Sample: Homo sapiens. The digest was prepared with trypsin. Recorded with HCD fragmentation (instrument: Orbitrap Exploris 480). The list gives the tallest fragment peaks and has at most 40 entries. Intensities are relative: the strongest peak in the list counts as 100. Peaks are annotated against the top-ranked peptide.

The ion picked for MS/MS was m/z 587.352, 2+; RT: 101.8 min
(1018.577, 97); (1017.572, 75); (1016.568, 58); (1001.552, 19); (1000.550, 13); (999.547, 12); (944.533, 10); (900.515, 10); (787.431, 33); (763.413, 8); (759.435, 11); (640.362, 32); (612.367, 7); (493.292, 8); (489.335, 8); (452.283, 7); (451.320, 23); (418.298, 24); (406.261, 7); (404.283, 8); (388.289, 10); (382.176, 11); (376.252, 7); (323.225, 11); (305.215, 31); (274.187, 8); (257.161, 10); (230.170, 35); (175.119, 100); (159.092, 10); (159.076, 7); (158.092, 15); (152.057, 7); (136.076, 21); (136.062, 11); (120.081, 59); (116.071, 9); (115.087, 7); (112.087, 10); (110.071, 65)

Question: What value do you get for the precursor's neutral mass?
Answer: 1172.689 Da, from (m/z − 1.00728) × 2.

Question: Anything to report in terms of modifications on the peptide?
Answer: Yes; a TMTpro tag on the N-terminus.

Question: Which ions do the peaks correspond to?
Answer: y1+ = 175.12 | y2+ = 274.19 | b1+ = 406.26 | b2+ = 493.29 | b3+ = 640.36 | b4+ = 787.43 | b5+ = 900.52 | y1-NH3+ = 158.09 | y2-NH3+ = 257.16 | a3+ = 612.37 | a4+ = 759.44 | int. SFF = 382.18 | immonium R-NH3 = 112.09 | immonium F = 120.08 | cleaved tag = 305.22

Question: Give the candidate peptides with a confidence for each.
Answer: [+304.2071]-TSFFLVR - confident

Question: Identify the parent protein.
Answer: ATP-dependent RNA helicase DDX54 (DDX54, Q8TDD1), residues 313 to 319.

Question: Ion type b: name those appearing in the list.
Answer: b1, b2, b3, b4 and b5.

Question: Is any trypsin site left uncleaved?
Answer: None present.

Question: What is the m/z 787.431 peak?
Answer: The identity of the m/z 787.431 peak is b4+: the first 4 residues (TSFF), charge 1+.